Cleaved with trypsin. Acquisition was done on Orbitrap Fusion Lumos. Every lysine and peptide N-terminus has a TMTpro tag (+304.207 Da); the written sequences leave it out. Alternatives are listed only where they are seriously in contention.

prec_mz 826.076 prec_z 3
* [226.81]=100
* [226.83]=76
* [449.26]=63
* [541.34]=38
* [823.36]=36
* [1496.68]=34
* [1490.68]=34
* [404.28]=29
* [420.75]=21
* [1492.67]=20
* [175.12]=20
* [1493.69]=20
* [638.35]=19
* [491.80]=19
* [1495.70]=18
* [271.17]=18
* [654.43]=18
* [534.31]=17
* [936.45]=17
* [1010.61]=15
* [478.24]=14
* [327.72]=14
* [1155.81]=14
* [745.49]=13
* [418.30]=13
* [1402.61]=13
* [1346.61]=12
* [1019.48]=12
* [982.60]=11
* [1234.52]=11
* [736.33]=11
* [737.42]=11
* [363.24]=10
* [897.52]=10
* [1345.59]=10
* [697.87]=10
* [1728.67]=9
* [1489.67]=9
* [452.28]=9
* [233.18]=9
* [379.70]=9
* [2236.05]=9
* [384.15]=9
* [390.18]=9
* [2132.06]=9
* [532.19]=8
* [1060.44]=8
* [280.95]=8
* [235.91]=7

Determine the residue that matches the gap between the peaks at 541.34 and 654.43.
Subtraction gives 113.09, which matches the residue mass of leucine or isoleucine (L/I) (113.08).

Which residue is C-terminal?
R = arginine.

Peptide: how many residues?
Its length is 20 residues.

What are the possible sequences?
VHLADGLGPDNM[+15.9949]LSEEAMTR, secure, 99%

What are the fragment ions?
175.12 -> y1, 478.24 -> y4, 736.33 -> y6, 823.36 -> y7, 936.45 -> y8, 404.28 -> b1, 541.34 -> b2, 271.17 -> b2^2, 654.43 -> b3, 327.72 -> b3^2, 363.24 -> b4^2, 420.75 -> b5^2, 449.26 -> b6^2, 534.31 -> b8^2, 390.18 -> y3-17, 1019.48 -> y9-64, 384.15 -> internal GPDN

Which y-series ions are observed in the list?
y1, y4, y6, y7 and y8.